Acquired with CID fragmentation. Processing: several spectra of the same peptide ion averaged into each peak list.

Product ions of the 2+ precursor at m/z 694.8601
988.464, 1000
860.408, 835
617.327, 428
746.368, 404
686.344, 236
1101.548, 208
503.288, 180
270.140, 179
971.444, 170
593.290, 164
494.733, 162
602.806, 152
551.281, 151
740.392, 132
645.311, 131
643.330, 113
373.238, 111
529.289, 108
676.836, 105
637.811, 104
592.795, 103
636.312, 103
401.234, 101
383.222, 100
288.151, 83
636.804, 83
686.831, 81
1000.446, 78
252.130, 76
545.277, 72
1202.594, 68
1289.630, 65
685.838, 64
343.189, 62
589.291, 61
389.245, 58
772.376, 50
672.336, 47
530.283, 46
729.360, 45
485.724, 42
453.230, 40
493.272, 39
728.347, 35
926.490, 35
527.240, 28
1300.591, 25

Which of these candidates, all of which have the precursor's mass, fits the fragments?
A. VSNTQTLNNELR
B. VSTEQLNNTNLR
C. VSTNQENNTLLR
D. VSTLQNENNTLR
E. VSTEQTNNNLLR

The answer is D, VSTLQNENNTLR.

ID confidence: 99%
Labelled peaks: y3 (389.245); y4 (503.288); y5 (617.327); y6 (746.368); y7 (860.408); y8 (988.464); y8(2+) (494.733); y9 (1101.548); y9(2+) (551.281); y10 (1202.594); y11 (1289.630); y11(2+) (645.311); b3 (288.151); b4 (401.234); b5 (529.289); b6 (643.330); b7 (772.376); b9 (1000.446); y6-H2O (728.347); y8-NH3 (971.444); y8-H2O(2+) (485.724); y10-H2O(2+) (592.795); y10-NH3(2+) (593.290); y11-H2O(2+) (636.312); y11-NH3(2+) (636.804); b3-H2O (270.140); b4-H2O (383.222); a4 (373.238); precursor-H2O(2+) (685.838); precursor-NH3(2+) (686.344); internal TLQ (343.189); b5 isotope (530.283)